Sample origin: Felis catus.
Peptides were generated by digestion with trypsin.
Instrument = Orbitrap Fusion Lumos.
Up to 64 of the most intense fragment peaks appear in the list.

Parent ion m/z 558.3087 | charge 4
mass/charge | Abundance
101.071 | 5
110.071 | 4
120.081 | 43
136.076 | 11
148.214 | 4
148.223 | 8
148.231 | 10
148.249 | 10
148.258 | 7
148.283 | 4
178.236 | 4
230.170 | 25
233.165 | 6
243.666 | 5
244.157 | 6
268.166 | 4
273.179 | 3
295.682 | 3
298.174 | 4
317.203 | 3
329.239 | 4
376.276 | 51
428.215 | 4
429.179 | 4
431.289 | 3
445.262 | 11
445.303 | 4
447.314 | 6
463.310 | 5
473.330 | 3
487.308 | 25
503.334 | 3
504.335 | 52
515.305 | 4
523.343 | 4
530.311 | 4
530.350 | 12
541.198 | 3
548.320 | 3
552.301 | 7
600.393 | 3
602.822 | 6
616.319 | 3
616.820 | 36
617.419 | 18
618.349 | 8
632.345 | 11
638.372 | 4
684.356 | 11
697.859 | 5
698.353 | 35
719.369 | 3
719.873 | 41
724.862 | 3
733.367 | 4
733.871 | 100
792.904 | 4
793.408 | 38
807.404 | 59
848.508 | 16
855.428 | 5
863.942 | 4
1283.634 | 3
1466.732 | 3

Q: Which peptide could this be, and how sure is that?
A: (tmt)-SVTDSIRDEYAFLQK(tmt)
Match confidence: very strong

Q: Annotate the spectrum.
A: 376.276 -> y1; 504.335 -> y2; 617.419 -> y3; 317.203 -> b1; 632.345 -> b4; 552.301 -> b8²⁺; 616.820 -> b9²⁺; 698.353 -> b10²⁺; 1466.732 -> b11; 733.871 -> b11²⁺; 807.404 -> b12²⁺; 863.942 -> b13²⁺; 487.308 -> y2-NH3; 244.157 -> y2-NH3²⁺; 600.393 -> y3-NH3; 724.862 -> b11-H2O²⁺; 855.428 -> b13-NH3²⁺; 101.071 -> imm(Q); 120.081 -> imm(F); 136.076 -> imm(Y); 230.170 -> tag ion

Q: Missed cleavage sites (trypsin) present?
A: Yes; the enzyme missed 1, after R7.

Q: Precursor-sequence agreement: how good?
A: By calculation the m/z is 558.3084, which means an error of +0.4 ppm.

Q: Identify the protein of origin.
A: Dynamin-1-like protein (A0ABI7Y3G3), residues 322 to 336 (other genes whose proteins hold it: 3).